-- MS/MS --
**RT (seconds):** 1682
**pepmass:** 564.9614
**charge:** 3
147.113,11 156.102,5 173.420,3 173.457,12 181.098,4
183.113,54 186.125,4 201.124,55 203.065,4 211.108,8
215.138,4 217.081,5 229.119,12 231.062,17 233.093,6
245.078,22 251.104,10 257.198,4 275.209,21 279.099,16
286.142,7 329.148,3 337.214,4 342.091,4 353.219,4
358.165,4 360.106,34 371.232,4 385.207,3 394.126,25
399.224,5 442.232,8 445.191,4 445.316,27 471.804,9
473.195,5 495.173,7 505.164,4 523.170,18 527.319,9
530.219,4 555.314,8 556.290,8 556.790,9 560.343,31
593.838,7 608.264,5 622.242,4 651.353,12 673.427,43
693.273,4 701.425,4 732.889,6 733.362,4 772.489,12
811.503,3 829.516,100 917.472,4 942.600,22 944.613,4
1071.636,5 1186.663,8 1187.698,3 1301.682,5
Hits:
1. EVYDDEIGVIDGIKK (confidence 0.99)
Modified residues: none
Molecular formula: C75H121N17O27
Calculated monoisotopic mass: 1691.8618 Da
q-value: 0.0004
Observed mass: 1691.862 Da
Order not fixed by the main ion series: E1-V2, G12-I13
Annotated peaks: y_8 = 829.516 | a_2 = 201.124 | y_6 = 673.427 | DDE internal = 360.106 | y_5 = 560.343 | y_4 = 445.316 | YDD internal = 394.126 | y_9 = 942.600 | DE internal = 245.078 | y_2 = 275.209 | YDDE internal = 523.170 | DD internal = 231.062 | YD internal = 279.099 | y_12^2+ = 651.353 | y_7 = 772.489 | b_2 = 229.119 | y_1 = 147.113 | YD-28 internal = 251.104 | y_10-18^2+ = 527.319 | y_9^2+ = 471.804 | b_2-18 = 211.108 | y_11 = 1186.663 | y_11^2+ = 593.838 | IDG internal = 286.142 | y_13^2+ = 732.889 | EIGV internal = 399.224 | DE-28 internal = 217.081 | y_12 = 1301.682 | y_10 = 1071.636 | DD-28 internal = 203.065 | DDE-18 internal = 342.091 | y_6^2+ = 337.214 | b_5 = 622.242 | y_2-18 = 257.198 | GVID internal = 385.207 | y_8-18 = 811.503

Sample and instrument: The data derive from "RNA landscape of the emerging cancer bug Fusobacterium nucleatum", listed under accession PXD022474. The sample under study is from Fusobacterium nucleatum subsp. nucleatum ATCC 23726. Experimental condition: strain: ATCC 23726. Digestion: trypsin. Measured on Orbitrap Fusion (HCD).